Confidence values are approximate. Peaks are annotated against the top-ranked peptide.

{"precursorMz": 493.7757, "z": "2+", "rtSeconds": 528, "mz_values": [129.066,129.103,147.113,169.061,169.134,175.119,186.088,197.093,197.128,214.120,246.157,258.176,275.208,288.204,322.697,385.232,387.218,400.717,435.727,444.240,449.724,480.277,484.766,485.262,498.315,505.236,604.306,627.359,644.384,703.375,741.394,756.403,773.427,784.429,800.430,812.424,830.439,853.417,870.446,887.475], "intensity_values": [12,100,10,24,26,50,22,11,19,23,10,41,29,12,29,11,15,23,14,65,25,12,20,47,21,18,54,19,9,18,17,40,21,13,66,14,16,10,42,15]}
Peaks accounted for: {"175.119": "y1", "197.093": "b2-NH3", "214.120": "b2", "246.157": "y2", "258.176": "y4^2", "322.697": "y5^2", "385.232": "y3-NH3", "387.218": "y6^2", "435.727": "y7-NH3^2", "444.240": "y7^2", "484.766": "precursor-H2O^2", "485.262": "precursor-NH3^2", "498.315": "y4-NH3", "627.359": "y5-NH3", "644.384": "y5", "741.394": "b6", "756.403": "y6-NH3", "773.427": "y6", "784.429": "a7", "812.424": "b7", "870.446": "y7-NH3", "887.475": "y7"}
Plausible peptides:
- VNEEIRAR - near certain
Modified residues: none | Molecular formula: C40H71N15O14 | Matched intensity: 53% | Backbone bonds with an ion: 6 of 7 | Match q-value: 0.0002 | Protein: Translation initiation factor IF-3 (infC, A0A1M6F777) | Location: 21-28 | Neutral mass: 985.537 Da

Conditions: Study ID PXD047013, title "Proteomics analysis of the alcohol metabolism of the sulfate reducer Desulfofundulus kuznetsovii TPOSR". organism=Desulfofundulus sp. TPOSR. Digestion of the proteins employed trypsin. The measurements used Orbitrap Exploris 480 as the mass spectrometer and HCD for fragmentation.